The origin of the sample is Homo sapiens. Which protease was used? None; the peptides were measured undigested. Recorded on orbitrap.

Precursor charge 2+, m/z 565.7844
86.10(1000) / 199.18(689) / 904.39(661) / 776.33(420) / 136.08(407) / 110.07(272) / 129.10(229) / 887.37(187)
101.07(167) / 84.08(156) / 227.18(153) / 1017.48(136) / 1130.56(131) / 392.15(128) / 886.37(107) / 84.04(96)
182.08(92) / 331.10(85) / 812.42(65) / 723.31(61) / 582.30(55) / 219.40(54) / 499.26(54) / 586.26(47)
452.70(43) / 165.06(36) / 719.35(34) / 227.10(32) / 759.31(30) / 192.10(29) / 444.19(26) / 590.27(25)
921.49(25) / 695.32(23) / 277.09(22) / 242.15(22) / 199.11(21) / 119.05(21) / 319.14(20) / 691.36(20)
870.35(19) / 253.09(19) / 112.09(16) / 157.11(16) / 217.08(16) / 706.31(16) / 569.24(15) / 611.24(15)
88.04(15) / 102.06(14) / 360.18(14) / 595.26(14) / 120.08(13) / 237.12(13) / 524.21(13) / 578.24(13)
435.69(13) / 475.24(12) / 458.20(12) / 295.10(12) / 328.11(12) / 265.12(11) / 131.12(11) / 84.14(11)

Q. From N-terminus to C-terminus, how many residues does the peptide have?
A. 9 residues long.

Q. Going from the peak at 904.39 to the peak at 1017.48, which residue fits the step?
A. The gap amounts to 113.09; the matching residue is leucine or isoleucine (L/I) at residue mass 113.08.

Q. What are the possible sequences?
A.
* IIQGERDHY	high, 99%

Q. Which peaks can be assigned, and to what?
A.
84.04 immonium E-H2O
86.10 immonium L/I
88.04 immonium D
101.07 immonium Q
102.06 immonium E
110.07 immonium H
112.09 immonium R-NH3
136.08 immonium Y
182.08 y1
199.18 a2
227.18 b2
242.15 IQ internal
253.09 DH internal
319.14 y2
444.19 y7-NH3 2+
452.70 y7 2+
458.20 GERD internal
475.24 b8 2+
590.27 y4
759.31 y6-NH3
776.33 y6
887.37 y7-NH3
904.39 y7
1017.48 y8
1130.56 prec

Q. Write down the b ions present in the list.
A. b2 and b8.

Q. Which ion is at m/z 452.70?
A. m/z 452.70: y7 2+, the last 7 residues (QGERDHY), charge 2+.

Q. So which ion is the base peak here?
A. The peak at m/z 86.10 belongs to immonium L/I, i.e. the immonium ion of leucine or isoleucine.